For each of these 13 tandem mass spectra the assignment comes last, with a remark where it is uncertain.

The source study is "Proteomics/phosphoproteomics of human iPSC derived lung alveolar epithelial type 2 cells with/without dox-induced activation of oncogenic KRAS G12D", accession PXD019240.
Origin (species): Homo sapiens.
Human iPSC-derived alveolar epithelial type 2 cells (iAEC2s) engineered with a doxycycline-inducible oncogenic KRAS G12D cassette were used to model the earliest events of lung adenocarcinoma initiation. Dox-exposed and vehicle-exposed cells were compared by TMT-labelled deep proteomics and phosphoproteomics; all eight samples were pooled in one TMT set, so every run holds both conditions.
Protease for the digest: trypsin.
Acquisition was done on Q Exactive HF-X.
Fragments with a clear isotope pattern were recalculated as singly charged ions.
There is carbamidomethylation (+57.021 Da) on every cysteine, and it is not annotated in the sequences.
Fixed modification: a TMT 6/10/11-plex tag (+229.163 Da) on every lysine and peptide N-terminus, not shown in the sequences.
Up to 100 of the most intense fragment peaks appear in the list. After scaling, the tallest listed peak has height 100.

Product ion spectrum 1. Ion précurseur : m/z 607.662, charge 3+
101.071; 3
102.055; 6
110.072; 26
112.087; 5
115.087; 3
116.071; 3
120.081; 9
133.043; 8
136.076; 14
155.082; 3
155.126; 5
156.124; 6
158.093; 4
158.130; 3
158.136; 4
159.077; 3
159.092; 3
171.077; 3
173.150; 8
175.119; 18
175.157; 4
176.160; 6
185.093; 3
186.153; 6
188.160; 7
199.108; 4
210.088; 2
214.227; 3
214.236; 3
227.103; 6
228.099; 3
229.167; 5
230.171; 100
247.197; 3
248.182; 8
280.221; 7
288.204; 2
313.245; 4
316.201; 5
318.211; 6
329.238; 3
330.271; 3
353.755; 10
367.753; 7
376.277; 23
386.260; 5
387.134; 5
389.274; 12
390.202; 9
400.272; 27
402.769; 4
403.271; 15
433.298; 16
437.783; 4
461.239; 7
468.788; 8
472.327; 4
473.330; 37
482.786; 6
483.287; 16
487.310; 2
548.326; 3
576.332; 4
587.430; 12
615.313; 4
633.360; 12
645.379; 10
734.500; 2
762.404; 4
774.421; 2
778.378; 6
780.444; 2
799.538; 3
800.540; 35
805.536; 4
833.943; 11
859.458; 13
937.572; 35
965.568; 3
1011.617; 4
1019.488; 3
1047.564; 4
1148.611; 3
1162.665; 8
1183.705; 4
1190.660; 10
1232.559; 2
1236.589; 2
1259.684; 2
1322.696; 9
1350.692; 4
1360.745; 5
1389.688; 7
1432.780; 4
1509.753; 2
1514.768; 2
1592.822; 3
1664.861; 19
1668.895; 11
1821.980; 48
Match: CAPGYLREPDGK
Confidence: 0.90
Peaks accounted for: y1 376.277, y2 433.298, y3 548.326, y4 645.379, y5 774.421, y10 1360.745, b1 390.202, b2 461.239, b4 615.313, b5 778.378, b7 1047.564, immonium E 102.055, immonium R-17 112.087, immonium C(cam) 133.043, immonium Y 136.076, tag ion 230.171

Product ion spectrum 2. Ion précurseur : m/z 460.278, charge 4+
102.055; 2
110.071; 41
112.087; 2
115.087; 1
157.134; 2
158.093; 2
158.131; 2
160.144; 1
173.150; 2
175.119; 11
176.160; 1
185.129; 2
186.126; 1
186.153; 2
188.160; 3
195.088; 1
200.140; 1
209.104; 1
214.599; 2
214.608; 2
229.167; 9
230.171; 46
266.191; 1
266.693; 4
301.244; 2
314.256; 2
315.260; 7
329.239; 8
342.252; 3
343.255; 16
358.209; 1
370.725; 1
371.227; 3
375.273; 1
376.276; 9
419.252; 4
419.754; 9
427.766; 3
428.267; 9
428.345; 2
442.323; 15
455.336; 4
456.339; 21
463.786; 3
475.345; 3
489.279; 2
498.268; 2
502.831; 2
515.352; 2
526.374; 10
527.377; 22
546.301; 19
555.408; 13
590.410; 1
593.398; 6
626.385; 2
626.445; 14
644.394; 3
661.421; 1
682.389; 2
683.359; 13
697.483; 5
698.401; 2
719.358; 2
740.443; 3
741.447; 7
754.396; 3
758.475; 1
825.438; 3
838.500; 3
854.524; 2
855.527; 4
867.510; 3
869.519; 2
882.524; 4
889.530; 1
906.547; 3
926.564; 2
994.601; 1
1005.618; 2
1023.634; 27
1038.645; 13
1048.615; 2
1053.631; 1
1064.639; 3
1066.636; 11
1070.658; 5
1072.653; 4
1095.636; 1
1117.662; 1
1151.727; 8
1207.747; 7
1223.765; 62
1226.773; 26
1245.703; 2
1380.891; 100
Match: IIHENIVEKER
Confidence: 0.98
Peaks accounted for: y1 175.119, y3 661.421, y5 889.530, y8 1245.703, b1 343.255, b2 456.339, b3 593.398, y1-17 158.093, y3-17 644.394, a1 315.260, a2 428.345, immonium E 102.055, immonium H 110.071, immonium R-17 112.087, tag ion 230.171

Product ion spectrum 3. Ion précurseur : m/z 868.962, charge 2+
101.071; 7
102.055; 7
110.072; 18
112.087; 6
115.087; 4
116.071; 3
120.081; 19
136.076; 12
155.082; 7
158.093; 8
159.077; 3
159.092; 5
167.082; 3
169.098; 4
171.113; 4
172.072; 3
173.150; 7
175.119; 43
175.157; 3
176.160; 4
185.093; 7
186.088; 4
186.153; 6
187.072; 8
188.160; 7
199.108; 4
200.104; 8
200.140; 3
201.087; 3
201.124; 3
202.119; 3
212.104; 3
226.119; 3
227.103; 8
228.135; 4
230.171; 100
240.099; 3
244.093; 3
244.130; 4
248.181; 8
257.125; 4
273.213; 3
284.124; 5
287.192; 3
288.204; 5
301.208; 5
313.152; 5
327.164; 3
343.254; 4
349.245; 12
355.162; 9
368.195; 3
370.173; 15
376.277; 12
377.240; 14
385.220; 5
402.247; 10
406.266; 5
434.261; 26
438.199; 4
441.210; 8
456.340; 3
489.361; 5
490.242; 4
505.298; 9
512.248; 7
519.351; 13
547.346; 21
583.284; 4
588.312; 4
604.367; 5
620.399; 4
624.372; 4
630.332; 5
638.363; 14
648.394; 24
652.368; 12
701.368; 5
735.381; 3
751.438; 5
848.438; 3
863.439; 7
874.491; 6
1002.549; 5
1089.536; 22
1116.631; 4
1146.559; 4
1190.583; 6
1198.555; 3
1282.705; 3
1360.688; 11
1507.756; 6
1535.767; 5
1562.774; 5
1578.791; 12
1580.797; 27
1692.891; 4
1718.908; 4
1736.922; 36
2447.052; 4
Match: FGLTPEQFGENLR
Confidence: 0.99
Peaks accounted for: y1 175.119, y2 288.204, y3 402.247, y5 588.312, y6 735.381, y6^2+ 368.195, y7 863.439, y9 1089.536, y10 1190.583, y12 1360.688, b1 377.240, b2 434.261, b3 547.346, b4 648.394, b6 874.491, b7 1002.549, y1-17 158.093, y3-17 385.220, a1 349.245, a2 406.266, a3 519.351, a4 620.399, prec 1736.922, internal-PEQ 355.162, immonium Q 101.071, immonium E 102.055, immonium R-17 112.087, immonium F 120.081, tag ion 230.171

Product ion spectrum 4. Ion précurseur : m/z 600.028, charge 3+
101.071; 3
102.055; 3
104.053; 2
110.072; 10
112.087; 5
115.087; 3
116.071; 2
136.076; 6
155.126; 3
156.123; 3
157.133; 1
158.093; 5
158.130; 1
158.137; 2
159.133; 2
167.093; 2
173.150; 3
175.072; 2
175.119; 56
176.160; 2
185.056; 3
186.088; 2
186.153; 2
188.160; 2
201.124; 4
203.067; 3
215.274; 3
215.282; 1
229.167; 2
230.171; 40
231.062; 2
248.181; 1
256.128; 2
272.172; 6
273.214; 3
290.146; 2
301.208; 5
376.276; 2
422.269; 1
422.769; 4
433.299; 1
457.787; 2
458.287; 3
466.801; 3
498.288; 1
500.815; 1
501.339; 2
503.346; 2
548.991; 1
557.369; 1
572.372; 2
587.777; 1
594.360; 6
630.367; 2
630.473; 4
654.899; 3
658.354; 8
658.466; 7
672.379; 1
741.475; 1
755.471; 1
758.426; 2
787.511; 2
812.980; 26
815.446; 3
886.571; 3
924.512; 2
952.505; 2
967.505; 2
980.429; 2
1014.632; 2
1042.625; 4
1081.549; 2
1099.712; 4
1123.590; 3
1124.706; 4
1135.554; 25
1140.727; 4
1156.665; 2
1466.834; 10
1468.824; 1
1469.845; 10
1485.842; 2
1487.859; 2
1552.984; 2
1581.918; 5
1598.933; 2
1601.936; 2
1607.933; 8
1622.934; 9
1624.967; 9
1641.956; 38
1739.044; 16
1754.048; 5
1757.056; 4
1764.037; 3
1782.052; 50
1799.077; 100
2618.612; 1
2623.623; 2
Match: AKPTGARPSALDR
Confidence: 0.90
Peaks accounted for: y1 175.119, y2 290.146, y6 658.354, b1 301.208, b2 658.466, b7 1140.727, y1-17 158.093, y9-18 924.512, y11-17 1123.590, a1 273.214, a2 630.473, immonium R-17 112.087, tag ion 230.171

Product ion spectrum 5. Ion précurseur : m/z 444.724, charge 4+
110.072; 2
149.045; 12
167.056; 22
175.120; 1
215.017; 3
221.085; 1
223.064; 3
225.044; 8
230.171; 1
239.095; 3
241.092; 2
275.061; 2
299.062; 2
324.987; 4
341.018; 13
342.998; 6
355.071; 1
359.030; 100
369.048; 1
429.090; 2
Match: EQHCKEDSER
Confidence: 0.60
Peaks accounted for: y1 175.120, immonium H 110.072, tag ion 230.171

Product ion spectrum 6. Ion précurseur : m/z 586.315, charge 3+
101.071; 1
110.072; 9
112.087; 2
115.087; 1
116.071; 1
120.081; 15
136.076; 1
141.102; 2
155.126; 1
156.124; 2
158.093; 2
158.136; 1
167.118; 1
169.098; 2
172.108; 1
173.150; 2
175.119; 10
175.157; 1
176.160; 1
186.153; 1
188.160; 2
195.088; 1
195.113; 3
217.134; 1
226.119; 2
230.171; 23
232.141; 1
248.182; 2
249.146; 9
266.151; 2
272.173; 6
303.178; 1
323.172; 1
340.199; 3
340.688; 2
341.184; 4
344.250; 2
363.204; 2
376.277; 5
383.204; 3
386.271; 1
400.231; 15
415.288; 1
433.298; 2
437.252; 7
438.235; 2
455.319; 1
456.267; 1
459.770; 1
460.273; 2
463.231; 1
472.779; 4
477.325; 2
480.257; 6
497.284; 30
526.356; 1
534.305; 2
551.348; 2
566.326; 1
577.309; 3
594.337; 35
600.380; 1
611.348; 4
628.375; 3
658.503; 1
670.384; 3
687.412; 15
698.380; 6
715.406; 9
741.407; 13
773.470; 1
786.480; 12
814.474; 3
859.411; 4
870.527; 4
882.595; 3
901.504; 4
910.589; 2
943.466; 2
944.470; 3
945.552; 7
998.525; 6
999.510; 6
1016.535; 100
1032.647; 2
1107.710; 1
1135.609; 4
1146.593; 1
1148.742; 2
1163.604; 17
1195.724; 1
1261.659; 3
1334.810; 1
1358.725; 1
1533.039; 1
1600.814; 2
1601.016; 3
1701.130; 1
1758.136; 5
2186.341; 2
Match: RQNSVSDFPPPAGR
Confidence: 0.99
Peaks accounted for: y1 175.119, y2 232.141, y3 303.178, y4 400.231, y5 497.284, y5^2+ 249.146, y6 594.337, y7 741.407, y9 943.466, b1 386.271, b3 628.375, b4 715.406, b5 814.474, b6 901.504, b7 1016.535, b8 1163.604, y1-17 158.093, y4-17 383.204, y5-17 480.257, y6-17 577.309, y9-18^2+ 463.231, b3-17 611.348, b4-17 698.380, b7-18 998.525, b7-17 999.510, a3 600.380, a4 687.412, a5 786.480, a8 1135.609, internal-PA-28 141.102, internal-PP-28 167.118, internal-PA 169.098, internal-PP 195.113, internal-PAG 226.119, internal-PPA 266.151, internal-PPAG 323.172, internal-PPPA 363.204, immonium Q 101.071, immonium R-17 112.087, immonium F 120.081, tag ion 230.171

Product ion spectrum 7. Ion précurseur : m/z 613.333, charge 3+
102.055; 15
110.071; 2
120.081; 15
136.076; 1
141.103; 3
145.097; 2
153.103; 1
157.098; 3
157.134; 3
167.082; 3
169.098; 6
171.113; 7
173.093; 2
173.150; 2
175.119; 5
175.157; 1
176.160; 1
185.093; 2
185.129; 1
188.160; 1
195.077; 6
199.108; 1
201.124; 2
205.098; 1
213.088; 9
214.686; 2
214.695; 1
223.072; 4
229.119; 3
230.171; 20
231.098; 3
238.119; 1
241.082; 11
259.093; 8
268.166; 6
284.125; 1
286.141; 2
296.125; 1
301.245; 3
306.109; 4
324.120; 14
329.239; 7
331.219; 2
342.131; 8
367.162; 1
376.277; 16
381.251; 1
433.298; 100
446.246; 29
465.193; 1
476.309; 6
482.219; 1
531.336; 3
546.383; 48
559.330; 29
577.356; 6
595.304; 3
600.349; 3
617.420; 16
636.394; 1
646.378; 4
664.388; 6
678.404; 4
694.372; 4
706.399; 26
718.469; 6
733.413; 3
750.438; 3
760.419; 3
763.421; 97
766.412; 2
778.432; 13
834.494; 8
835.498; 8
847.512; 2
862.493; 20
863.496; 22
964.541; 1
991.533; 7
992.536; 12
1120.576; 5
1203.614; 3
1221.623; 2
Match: VFTSNPTPAVLCFR
Confidence: 0.90
Peaks accounted for: y1 175.119, y3 482.219, y4 595.304, y5 694.372, b1 329.239, b2 476.309, b3 577.356, b4 664.388, b5 778.432, y3-17 465.193, b4-18 646.378, b5-18 760.419, a1 301.245, a4 636.394, a5 750.438, immonium F 120.081, tag ion 230.171

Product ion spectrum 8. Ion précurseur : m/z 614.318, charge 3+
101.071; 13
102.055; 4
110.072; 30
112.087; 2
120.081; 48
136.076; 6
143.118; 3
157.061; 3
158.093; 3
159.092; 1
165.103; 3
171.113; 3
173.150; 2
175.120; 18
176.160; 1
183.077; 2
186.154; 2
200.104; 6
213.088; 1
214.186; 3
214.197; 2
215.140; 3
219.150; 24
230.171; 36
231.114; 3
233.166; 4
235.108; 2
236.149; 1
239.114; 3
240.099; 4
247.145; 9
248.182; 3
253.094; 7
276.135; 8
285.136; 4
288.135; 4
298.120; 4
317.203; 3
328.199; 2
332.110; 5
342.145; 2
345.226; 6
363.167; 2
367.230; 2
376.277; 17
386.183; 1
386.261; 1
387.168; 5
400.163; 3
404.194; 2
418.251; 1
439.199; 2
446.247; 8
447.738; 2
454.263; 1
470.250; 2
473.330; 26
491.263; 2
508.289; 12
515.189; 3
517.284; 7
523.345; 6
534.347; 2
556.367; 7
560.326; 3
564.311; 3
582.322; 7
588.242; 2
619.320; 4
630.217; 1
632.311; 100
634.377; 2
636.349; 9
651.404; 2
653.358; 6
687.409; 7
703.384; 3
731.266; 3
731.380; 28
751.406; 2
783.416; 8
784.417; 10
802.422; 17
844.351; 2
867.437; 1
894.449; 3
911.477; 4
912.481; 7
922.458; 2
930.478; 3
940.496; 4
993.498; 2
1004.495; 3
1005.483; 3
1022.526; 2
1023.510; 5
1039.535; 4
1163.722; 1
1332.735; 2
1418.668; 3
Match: SEADVAQQFQYAVR
Confidence: 0.99
Peaks accounted for: y1 175.120, y3 345.226, y4 508.289, y5 636.349, y6 783.416, y7 911.477, y8 1039.535, b1 317.203, b2 446.247, b3 517.284, b4 632.311, b5 731.380, b6 802.422, b7 930.478, y1-17 158.093, y3-17 328.199, y4-17 491.263, y5-17 619.320, y7-17 894.449, a2 418.251, a5 703.384, internal-VA-28 143.118, internal-VA 171.113, internal-AQ 200.104, internal-YA 235.108, internal-QF 276.135, internal-QYA 363.167, internal-QQF 404.194, internal-FQY 439.199, immonium Q 101.071, immonium E 102.055, immonium R-17 112.087, immonium F 120.081, immonium Y 136.076, tag ion 230.171

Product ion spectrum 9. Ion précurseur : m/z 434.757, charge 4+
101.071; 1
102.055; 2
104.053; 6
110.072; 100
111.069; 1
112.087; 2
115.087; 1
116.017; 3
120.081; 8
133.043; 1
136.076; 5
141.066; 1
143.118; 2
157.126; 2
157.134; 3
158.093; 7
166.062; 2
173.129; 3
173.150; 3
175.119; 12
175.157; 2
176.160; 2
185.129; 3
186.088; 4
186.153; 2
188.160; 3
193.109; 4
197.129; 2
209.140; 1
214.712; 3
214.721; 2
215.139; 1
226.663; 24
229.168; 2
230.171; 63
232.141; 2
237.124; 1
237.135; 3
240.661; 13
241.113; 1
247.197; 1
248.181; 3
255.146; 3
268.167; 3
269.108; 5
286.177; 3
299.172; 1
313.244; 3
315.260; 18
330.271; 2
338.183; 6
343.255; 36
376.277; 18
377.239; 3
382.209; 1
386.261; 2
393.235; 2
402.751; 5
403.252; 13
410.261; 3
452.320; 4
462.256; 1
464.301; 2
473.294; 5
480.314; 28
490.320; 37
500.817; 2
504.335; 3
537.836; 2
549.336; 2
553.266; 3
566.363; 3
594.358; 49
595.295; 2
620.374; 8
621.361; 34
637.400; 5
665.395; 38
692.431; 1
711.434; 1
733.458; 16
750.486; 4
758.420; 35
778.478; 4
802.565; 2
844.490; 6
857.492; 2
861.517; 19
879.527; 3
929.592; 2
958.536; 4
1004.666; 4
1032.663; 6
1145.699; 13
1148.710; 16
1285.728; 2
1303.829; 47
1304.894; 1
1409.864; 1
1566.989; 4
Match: IHNAITVHMNK
Confidence: 0.99
Peaks accounted for: y1 376.277, y2 490.320, y3 621.361, y4 758.420, y5 857.492, y6 958.536, b1 343.255, b2 480.314, b2^2+ 240.661, b3 594.358, b4 665.395, b5 778.478, b6 879.527, y2-17 473.294, b6-18 861.517, a1 315.260, a2 452.320, a3 566.363, a4 637.400, a5 750.486, internal-AI-28 157.134, internal-NA-28 158.093, internal-AI 185.129, internal-NA 186.088, internal-IT-18 197.129, internal-VH-28 209.140, internal-IT 215.139, internal-VH 237.135, internal-HM-28 241.113, internal-AIT-18 268.167, internal-HM 269.108, internal-AIT 286.177, internal-NAI 299.172, internal-TVH 338.183, immonium M 104.053, immonium H 110.072, tag ion 230.171

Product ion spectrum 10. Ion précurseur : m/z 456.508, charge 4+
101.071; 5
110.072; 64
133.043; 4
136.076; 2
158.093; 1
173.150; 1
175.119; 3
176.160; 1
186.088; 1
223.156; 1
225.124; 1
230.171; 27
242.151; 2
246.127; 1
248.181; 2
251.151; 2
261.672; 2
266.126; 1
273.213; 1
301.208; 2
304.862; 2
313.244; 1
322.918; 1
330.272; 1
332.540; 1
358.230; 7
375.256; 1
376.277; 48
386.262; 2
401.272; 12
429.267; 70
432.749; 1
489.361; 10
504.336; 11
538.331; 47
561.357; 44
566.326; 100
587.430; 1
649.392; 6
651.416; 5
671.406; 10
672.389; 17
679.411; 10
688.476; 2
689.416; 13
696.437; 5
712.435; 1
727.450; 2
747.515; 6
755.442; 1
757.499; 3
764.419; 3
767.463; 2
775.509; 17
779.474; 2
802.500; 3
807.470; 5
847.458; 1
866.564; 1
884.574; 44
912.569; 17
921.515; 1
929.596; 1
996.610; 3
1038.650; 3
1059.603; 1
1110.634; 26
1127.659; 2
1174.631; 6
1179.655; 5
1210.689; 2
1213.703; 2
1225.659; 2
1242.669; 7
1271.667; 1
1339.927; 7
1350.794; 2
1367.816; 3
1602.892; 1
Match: KTSHM(+15.99)DCIK
Confidence: 0.99
Peaks accounted for: y1 376.277, y2 489.361, y3 649.392, y4 764.419, b1 587.430, b2 688.476, b3 775.509, b4 912.569, b4^3+ 304.862, b5 1059.603, b6 1174.631, y5-64 847.458, b3-18 757.499, b6-64 1110.634, a3 747.515, a4 884.574, immonium H 110.072, immonium C(cam) 133.043, tag ion 230.171

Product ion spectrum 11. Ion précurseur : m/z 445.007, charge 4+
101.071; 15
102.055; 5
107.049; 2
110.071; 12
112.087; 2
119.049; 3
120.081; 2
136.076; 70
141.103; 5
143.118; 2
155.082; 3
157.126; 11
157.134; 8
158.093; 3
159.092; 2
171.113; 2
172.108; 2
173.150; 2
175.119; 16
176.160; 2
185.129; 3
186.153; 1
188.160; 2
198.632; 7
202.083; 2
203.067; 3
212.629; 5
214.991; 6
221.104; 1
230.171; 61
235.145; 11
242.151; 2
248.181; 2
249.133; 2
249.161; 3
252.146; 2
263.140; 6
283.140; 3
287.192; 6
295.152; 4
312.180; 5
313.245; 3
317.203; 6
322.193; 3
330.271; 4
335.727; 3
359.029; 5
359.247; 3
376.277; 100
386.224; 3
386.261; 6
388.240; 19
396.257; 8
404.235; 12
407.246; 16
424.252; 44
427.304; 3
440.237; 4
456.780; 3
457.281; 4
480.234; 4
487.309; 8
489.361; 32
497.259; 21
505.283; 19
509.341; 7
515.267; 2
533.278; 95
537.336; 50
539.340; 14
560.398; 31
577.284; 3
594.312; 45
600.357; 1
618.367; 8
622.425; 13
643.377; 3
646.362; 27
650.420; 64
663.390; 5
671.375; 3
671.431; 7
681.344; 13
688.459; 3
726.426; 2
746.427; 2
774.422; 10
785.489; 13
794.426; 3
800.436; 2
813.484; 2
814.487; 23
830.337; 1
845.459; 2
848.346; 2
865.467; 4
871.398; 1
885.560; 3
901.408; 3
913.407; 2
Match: GHLLYVALSPGQHR
Confidence: 0.99
Peaks accounted for: y1 175.119, y2 312.180, y3 440.237, y4 497.259, y4^2+ 249.133, y5 594.312, y6 681.344, y7 794.426, y8 865.467, b1 287.192, b2 424.252, b2^2+ 212.629, b3 537.336, b4 650.420, b5 813.484, b5^2+ 407.246, b6^2+ 456.780, y1-17 158.093, y2-17 295.152, y4-17 480.234, y5-17 577.284, a2 396.257, a3 509.341, a4 622.425, a5 785.489, internal-PGQ 283.140, immonium Q 101.071, immonium H 110.071, immonium R-17 112.087, immonium Y 136.076, tag ion 230.171

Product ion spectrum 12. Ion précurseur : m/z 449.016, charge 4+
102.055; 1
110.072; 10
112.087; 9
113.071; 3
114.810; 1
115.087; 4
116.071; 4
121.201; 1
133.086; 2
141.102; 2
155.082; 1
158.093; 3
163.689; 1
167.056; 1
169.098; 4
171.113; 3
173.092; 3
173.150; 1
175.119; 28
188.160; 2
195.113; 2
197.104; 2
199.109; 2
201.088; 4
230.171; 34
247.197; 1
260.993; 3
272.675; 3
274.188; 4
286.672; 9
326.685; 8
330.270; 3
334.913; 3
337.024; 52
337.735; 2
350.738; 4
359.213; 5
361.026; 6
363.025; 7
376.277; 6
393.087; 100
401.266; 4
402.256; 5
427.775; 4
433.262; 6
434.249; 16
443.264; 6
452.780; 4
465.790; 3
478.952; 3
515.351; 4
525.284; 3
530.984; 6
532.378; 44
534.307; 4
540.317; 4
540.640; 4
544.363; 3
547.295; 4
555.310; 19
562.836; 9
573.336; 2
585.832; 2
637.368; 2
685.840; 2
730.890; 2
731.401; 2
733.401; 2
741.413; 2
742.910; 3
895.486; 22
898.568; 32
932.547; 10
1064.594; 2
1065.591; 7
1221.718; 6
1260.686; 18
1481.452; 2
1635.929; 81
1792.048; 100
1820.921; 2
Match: EGRPPEPTPAKR
Confidence: 0.99
Peaks accounted for: y1 175.119, y2 532.378, y4^2+ 350.738, y5^2+ 401.266, y6 898.568, y8^2+ 562.836, y9 1221.718, y11^3+ 478.952, b1 359.213, b3^2+ 286.672, b6 895.486, b8^2+ 547.295, b11^3+ 540.317, y1-17 158.093, y2-17 515.351, b3-17 555.310, b4-17^2+ 326.685, immonium E 102.055, immonium R-17 112.087, tag ion 230.171

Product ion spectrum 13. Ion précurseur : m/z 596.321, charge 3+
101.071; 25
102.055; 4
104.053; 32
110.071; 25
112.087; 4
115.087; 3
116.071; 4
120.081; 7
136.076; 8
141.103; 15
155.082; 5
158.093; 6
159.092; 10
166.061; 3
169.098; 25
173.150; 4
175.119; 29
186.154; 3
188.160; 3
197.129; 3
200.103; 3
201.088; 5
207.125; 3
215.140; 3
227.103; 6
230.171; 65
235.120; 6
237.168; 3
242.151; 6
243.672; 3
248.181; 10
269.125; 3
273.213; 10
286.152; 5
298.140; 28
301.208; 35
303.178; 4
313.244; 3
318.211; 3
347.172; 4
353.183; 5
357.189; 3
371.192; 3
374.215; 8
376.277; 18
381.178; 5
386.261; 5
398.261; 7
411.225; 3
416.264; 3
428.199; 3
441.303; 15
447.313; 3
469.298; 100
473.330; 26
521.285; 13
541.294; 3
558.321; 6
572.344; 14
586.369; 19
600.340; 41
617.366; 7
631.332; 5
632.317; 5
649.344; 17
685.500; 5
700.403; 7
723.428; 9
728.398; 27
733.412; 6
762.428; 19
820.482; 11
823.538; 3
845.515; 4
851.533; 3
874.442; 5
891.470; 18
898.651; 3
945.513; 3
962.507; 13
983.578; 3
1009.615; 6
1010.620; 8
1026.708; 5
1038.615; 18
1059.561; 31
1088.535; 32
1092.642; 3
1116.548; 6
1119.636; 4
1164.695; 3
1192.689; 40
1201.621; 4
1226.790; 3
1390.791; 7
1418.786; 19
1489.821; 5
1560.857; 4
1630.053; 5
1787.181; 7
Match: APAMQPAEIQFAQR
Confidence: 0.99
Peaks accounted for: y1 175.119, y2 303.178, y3 374.215, y4 521.285, y5 649.344, y6 762.428, y7 891.470, y8 962.507, y9 1059.561, b1 301.208, b2 398.261, b3 469.298, b4 600.340, b5 728.398, y1-17 158.093, y2-17 286.152, y3-17 357.189, y5-17 632.317, y7-17 874.442, a1 273.213, a3 441.303, a4 572.344, a5 700.403, internal-PA-28 141.103, internal-PA 169.098, internal-AQ 200.103, internal-AE 201.088, internal-IQ 242.151, internal-PAE 298.140, internal-QFA 347.172, internal-EIQ-18 353.183, internal-EIQ 371.192, internal-PAEI 411.225, internal-PAMQ 428.199, immonium Q 101.071, immonium E 102.055, immonium M 104.053, immonium R-17 112.087, immonium F 120.081, tag ion 230.171